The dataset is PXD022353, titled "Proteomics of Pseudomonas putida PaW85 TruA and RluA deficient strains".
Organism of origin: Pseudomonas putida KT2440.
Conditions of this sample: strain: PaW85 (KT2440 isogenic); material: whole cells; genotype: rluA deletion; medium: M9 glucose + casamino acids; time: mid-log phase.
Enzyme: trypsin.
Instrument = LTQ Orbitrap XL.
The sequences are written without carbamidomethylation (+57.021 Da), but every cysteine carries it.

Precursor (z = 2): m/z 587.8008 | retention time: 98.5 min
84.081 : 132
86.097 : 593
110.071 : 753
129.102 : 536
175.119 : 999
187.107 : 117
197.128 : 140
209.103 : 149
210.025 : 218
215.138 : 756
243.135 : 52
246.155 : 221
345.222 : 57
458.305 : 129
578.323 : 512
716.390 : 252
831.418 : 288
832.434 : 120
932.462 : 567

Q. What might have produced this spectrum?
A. ELTDEELVAR, 99%

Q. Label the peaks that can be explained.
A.
86.097 → immonium L/I
175.119 → y1
215.138 → a2
243.135 → b2
246.155 → y2
345.222 → y3
458.305 → y4
716.390 → y6
831.418 → y7
932.462 → y8

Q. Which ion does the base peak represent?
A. The ion y1 accounts for m/z 175.119: the last residue (R), charge 1+.

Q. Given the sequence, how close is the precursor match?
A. With a calculated m/z of 587.8011, the error comes to -0.6 ppm.

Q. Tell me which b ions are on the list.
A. b2.

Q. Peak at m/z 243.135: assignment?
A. Peak m/z 243.135 -> b2: the first 2 residues (EL), charge 1+.